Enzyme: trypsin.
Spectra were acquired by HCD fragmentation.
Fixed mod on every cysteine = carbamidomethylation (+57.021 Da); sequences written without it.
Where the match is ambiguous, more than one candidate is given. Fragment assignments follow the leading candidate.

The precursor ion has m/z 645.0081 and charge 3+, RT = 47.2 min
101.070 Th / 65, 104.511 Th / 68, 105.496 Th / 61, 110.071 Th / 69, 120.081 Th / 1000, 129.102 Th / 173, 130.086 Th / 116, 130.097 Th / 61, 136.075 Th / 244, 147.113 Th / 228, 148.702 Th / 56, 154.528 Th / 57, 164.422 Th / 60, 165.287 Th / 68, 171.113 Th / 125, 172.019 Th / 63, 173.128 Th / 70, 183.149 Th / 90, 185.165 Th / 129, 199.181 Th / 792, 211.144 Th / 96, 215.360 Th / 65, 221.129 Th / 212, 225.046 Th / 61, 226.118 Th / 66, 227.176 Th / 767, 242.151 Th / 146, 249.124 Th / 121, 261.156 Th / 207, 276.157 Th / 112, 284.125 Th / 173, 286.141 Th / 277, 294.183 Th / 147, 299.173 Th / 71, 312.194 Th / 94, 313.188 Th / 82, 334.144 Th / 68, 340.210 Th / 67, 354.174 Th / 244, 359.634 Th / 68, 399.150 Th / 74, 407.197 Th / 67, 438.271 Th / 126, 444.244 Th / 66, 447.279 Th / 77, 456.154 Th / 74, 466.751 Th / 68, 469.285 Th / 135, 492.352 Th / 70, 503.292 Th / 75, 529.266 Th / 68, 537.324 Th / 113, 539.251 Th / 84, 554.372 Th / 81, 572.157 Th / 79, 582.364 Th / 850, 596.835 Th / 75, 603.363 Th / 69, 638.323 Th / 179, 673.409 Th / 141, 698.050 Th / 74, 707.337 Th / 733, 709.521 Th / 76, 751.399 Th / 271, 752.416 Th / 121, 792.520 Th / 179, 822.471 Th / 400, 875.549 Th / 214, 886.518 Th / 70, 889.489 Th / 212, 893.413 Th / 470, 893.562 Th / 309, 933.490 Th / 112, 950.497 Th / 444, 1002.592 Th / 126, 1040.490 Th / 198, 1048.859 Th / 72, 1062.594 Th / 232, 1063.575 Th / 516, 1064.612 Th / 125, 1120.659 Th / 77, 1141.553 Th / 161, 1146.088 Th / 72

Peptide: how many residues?
Length: 17 residues.

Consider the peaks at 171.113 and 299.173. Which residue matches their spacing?
Observed 128.060, residue mass 128.059, matched to glutamine (Q).

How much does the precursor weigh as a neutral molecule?
Take the m/z, subtract 1.00728, multiply what remains by 3, and you get 1932.002 Da.

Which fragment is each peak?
{"y_1": 147.113, "y_2": 261.156, "y_4": 539.251, "y_6": 707.337, "y_6^2": 354.174, "y_8": 893.413, "y_9": 1040.490, "b_1": 171.113, "b_2": 299.173, "b_4": 469.285, "b_5": 582.364, "b_6^2": 340.210, "b_8": 893.562, "b_8^2": 447.279, "y_1-H2O": 129.102, "y_1-NH3": 130.086, "y_3-NH3": 407.197, "b_8-H2O": 875.549, "b_8-H2O^2": 438.271, "a_5": 554.372, "int. ADP": 284.125, "int. PLT-H2O": 294.183, "int. PLT": 312.194, "int. FAD": 334.144, "int. DPAD": 399.150, "immonium Q": 101.070, "immonium F": 120.081, "immonium Y": 136.075}

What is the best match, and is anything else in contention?
1. (ac)-KQGLLPLTFADPADYNK (prob. 99%)